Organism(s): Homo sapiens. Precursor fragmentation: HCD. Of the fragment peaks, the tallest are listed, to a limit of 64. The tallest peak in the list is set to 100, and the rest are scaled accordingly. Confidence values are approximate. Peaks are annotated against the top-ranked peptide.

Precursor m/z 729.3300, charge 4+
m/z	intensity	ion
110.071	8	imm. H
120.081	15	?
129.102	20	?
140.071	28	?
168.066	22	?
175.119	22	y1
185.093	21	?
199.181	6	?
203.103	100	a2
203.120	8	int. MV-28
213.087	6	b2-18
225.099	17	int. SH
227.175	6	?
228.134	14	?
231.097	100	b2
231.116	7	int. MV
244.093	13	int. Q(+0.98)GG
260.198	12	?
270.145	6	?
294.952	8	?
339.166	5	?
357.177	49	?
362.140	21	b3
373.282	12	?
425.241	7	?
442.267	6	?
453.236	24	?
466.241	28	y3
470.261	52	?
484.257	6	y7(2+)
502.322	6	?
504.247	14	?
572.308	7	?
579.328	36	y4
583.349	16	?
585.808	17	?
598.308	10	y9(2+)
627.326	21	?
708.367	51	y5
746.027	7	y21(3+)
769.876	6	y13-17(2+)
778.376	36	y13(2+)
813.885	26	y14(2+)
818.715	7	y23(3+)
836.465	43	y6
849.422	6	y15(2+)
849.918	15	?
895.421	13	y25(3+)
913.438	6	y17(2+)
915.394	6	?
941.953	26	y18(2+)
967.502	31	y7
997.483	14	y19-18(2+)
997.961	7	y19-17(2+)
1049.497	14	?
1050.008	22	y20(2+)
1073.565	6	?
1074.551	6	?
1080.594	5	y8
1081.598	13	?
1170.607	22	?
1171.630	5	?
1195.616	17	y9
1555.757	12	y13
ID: TEMVMSHSQ(+0.98)GGAAAGSSEDLMKELYQR - 50%; alternatively TEMVMSHSQGGAAAGSSEDLMKELYQR isolated at M+1 - 50%
The extra dalton could be deamidation or an isotope peak.
Protein match: ADP-ribosylation factor-binding protein GGA1 (GGA1, Q9UJY5) | Protein's organism: Homo sapiens | Neutral mass: 2913.291 Da